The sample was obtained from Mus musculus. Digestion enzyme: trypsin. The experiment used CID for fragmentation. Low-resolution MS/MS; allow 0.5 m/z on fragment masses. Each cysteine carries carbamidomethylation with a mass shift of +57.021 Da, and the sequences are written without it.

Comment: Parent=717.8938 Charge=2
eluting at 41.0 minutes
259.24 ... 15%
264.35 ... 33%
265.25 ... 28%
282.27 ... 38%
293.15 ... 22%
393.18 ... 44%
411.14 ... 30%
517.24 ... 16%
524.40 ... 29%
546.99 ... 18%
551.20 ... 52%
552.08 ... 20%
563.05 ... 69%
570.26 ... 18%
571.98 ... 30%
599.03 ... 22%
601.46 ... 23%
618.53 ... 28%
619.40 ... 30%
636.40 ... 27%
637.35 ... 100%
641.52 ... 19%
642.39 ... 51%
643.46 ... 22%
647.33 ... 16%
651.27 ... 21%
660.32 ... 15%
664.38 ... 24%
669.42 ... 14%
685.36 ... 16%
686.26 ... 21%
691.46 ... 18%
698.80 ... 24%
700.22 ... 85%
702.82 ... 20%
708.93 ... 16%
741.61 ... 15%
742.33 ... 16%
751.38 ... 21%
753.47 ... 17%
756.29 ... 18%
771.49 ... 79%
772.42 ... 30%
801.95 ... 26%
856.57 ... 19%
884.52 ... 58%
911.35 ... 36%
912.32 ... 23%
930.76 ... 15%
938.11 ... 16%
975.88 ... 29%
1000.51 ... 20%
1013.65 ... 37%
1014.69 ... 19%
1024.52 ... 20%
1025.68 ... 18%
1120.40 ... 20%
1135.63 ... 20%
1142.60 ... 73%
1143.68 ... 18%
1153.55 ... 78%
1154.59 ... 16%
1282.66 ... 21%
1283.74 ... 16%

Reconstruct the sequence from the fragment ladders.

At charge 2+, a precursor m/z of 717.8938 gives a neutral mass of 1433.773 Da.

The y series is read from the C-terminus and starts from water plus a proton (19.018):
y(n) 282.27: +263.25 = a gap (residues unknown)
y(n) 411.14: +128.87 = E
y(n) 524.40: +113.26 = L/I
y(n) 637.35: +112.95 = L/I
y(n) 771.49: +134.14 = a gap (residues unknown)
y(n) 884.52: +113.03 = L/I
y(n) 1013.65: +129.13 = E
y(n) 1142.60: +128.95 = E
From the final y ion to the full peptide (MH+): 292.18 = a gap that could be E + Y

The b series goes from the N-terminus, and its starting value is a proton (1.007):
b2 293.15: +292.14 = a gap that could be E + Y
b4 551.20: +258.05 = a mass that would fit E + E
b5 664.38: +113.18 = L/I
b7 911.35: +246.97 = a gap that could be C(+57.02) + S
b8 1024.52: +113.17 = L/I
b9 1153.55: +129.03 = E
b10 1282.66: +129.11 = E
Going from the last b ion to the whole peptide (MH+ minus water): 134.11 = a gap (residues unknown)

Reading, N- to C-terminus: [gap 292.14]EEL[gap 134.14]LLEE[gap 134.11] (unresolved stretches are given as masses). L = Leu or Ile.

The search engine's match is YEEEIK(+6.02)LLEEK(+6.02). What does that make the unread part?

- YE: calculated 292.106, observed 292.14
- K(+6.02): calculated 134.115, observed 134.14
- K(+6.02): calculated 134.115, observed 134.11
The whole peptide comes to 1433.769 Da, against 1433.773 measured.

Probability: 99%
Marked peaks:
y2: 282.27
y3: 411.14
y4: 524.40
y5: 637.35
y6: 771.49
y7: 884.52
y8: 1013.65
y9: 1142.60
y9++: 571.98
y10++: 636.40
b2: 293.15
b4: 551.20
b5: 664.38
b7: 911.35
b8: 1024.52
b9: 1153.55
b10: 1282.66
y3-H2O: 393.18
y6-H2O: 753.47
b9-H2O: 1135.63
p-H2O++: 708.93
b4 M+1: 552.08
y6 M+1: 772.42
b7 M+1: 912.32
y8 M+1: 1014.69
y9 M+1: 1143.68
b9 M+1: 1154.59
b10 M+1: 1283.74